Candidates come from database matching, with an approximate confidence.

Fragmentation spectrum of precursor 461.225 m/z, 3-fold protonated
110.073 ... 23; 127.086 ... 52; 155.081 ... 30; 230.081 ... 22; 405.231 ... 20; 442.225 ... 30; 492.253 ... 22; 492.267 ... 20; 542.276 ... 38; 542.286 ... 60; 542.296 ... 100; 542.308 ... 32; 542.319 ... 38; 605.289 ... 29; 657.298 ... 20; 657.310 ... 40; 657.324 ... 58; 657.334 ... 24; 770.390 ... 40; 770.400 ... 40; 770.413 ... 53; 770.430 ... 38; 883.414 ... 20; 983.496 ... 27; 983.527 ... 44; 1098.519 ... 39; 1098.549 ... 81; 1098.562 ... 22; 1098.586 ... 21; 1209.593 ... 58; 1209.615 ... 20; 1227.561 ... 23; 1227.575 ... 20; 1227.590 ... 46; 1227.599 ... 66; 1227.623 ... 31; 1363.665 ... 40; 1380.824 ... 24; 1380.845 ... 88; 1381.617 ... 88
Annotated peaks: 110.07 = immonium H, 127.09 = a2, 155.08 = b2, 230.08 = internal-DGG, 405.23 = y3, 492.25 = y9^2, 542.29 = y4, 605.29 = y11-H2O^2, 657.31 = y5, 770.40 = y6, 983.50 = y9, 1098.55 = y10, 1209.59 = y11-H2O, 1227.58 = y11
Assignment: GPEDGGVLDHMVR
Match confidence: 99%
PTMs: none
Elemental formula: C57H92N18O20S
Matched intensity: 33%
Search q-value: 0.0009
Stretches of unproven order: G1-P2, G5-V7, M11-R13

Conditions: The biological source of the sample is Homo sapiens. Sample details: run type: fraction series; strain: IHW09063; material: HLA-homozygous B lymphoblastoid cells; medium: RPMI with 15% fetal bovine serum and sodium pyruvate; extract: HLA-DQ-bound peptides (SPVL3 antibody affinity eluate); fraction: RP-HPLC fraction 20. Data were acquired on peptides that had not been treated with a protease. The mass spectrometer used for acquisition was TripleTOF 5600.